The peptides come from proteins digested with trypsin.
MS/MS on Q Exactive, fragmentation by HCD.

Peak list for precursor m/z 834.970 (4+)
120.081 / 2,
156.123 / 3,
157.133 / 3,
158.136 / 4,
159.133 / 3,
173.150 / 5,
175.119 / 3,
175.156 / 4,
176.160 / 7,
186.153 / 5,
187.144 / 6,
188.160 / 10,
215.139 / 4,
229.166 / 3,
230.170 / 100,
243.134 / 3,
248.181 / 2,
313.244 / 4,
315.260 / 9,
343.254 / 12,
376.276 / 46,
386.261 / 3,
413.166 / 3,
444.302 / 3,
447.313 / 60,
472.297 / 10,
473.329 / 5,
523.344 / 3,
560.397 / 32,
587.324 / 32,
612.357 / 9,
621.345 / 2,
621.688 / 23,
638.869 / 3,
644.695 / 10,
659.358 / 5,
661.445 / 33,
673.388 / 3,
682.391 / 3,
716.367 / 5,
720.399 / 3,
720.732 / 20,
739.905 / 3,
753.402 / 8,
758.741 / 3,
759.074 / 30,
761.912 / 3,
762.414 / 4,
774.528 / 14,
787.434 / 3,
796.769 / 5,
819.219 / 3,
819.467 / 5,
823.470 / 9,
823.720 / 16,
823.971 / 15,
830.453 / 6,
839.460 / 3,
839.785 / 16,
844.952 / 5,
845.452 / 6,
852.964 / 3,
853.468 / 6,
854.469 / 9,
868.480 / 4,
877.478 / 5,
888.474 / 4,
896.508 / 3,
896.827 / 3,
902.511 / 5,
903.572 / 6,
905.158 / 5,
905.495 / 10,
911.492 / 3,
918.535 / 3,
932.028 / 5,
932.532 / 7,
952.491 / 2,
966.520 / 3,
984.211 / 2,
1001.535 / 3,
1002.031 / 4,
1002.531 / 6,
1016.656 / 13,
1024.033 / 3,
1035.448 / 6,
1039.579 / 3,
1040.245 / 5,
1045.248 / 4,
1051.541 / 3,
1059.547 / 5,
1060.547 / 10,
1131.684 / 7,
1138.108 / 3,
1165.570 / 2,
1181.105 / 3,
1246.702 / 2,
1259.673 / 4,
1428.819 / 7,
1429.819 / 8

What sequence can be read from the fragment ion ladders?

Precursor m/z = 834.970, charge = 4+, neutral mass = 3335.851 Da.

y series (read from the C-terminus; start 19.018, water plus a proton):
y1 376.276: +357.258 = K(+229.16)
y2 447.313: +71.037 = A
y3 560.397: +113.084 = L/I
y4 661.445: +101.048 = T
y5 774.528: +113.083 = L/I
y6 903.572: +129.044 = E
y7 1016.656: +113.084 = L/I
y8 1131.684: +115.028 = D
y9 1246.702: +115.018 = D
Last y ion to whole peptide (MH+): 2090.16 = a gap, left open

b ladder from the N-terminus, baseline proton = 1.007:
b1 343.254: +342.247 = L/I with the terminal +229.16
b2 472.297: +129.043 = E
b3 587.324: +115.027 = D
b4 716.367: +129.043 = E
b? 1035.448: +319.081 = a gap, left open

Between the cleavages of b 1035.448 and y 1246.702, by the precursor mass: 1055.72 = a gap, left open

What the steps support is [+229.1629]-LEDE<gap 319.081><gap 1055.72>DDLELTLAK[+229.1629]; they leave the rest open. L = Leu or Ile.

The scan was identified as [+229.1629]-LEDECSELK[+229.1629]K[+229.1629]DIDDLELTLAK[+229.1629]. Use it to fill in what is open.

319.081 Da is CSE, whose residues add up to 319.084.
1055.72 Da is LK[+229.1629]K[+229.1629]DI, whose residues add up to 1055.711.
Total: 3335.856 Da calculated, 3335.851 Da from the precursor.

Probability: 99%
Peak assignments: 230.170 (cleaved tag), 447.313 (y2), 376.276 (y1), 661.445 (y4), 587.324 (b3), 560.397 (y3), 621.688 (b10(3+)), 774.528 (y5), 1016.656 (y7), 343.254 (b1), 472.297 (b2), 315.260 (a1), 753.402 (b9(2+)), 1131.684 (y8), 932.532 (b10(2+) M+1), 1035.448 (b7), 903.572 (y6), 716.367 (b4), 932.028 (b10(2+)), 444.302 (a2), 1246.702 (y9)